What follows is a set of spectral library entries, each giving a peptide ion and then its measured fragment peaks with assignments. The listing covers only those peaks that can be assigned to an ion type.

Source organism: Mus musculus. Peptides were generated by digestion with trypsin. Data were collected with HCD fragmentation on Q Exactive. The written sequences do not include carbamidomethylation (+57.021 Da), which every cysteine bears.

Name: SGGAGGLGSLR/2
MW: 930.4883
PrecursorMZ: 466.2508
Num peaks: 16
86.097 100 immonium L/I
112.087 7 immonium R-NH3
117.066 17 a2
145.060 33 b2
158.092 14 y1-NH3
175.118 51 y1
184.072 8 b3-H2O
186.087 8 int GGA
202.082 70 b3
375.234 7 y3
432.257 47 y4
545.339 15 y5
602.364 26 y6
659.383 77 y7
730.419 15 y8
787.441 17 y9
Confidence: 0.99

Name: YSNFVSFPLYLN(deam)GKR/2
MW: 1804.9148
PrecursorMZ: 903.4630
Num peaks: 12
136.075 91 immonium Y
175.118 29 y1
347.135 17 b3-H2O
349.151 22 int SNF
360.234 63 y3
365.144 30 b3
475.259 24 y4
484.216 36 a4
512.212 24 b4
961.545 84 y8
1108.606 40 y9
1195.644 100 y10
Confidence: 0.99